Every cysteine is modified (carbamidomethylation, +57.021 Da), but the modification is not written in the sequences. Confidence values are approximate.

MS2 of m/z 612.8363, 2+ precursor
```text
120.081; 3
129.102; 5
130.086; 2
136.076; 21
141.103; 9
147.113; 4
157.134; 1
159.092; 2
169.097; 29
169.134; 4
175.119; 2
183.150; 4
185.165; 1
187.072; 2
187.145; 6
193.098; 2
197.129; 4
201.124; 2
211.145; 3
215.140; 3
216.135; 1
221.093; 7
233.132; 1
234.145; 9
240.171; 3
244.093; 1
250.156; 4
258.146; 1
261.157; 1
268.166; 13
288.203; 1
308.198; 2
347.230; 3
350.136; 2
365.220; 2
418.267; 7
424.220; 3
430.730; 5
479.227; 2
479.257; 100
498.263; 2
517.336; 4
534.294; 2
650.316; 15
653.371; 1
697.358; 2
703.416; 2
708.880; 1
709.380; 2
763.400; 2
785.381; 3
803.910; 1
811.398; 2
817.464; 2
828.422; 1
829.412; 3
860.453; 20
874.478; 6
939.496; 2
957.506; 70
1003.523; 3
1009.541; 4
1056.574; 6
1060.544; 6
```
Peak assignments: 147.11 -> y1 | 261.16 -> y3 | 424.22 -> y4 | 650.32 -> y6 | 763.40 -> y7 | 860.45 -> y8 | 430.73 -> y8^2+ | 957.51 -> y9 | 479.26 -> y9^2+ | 1056.57 -> y10 | 169.10 -> b2 | 268.17 -> b3 | 365.22 -> b4 | 129.10 -> y1-H2O | 130.09 -> y1-NH3 | 939.50 -> y9-H2O | 250.16 -> b3-H2O | 1003.52 -> b10-H2O | 1060.54 -> b11-H2O | 141.10 -> a2 | 240.17 -> a3 | 169.13 -> int(PV-CO) | 183.15 -> int(PL-CO) | 193.10 -> int(YG-CO) | 197.13 -> int(PV) | 211.15 -> int(PL) | 221.09 -> int(YG) | 308.20 -> int(PPL) | 350.14 -> int(EYG) | 534.29 -> int(PPLPE) | 697.36 -> int(PPLPEY) | 136.08 -> Imm-Y
Ranking:
#1 APVPPLPEYGGK, probability 0.99
PTMs: none
Monoisotopic mass: 1223.6550 Da
Error: +2.5 ppm
Share of listed intensity explained: 81%
Bond coverage: 8 of 11
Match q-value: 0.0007
Peptide ends: one end was not made by the enzyme
Order taken from the database: A1-P2, P7-E8

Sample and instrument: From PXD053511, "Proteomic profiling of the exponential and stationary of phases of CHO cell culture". Sample: Cricetulus griseus. Sample conditions: strain: CHO-K1GS (non-antibody producing); material: cell pellet; medium: CD FortiCHO with 4 mM L-glutamine; treatment: cycloheximide before harvest; dose: 100 µg/ml for 5 min; time: 96 h (exponential phase). Proteolysis: trypsin. Which instrument and fragmentation? Orbitrap Eclipse and HCD.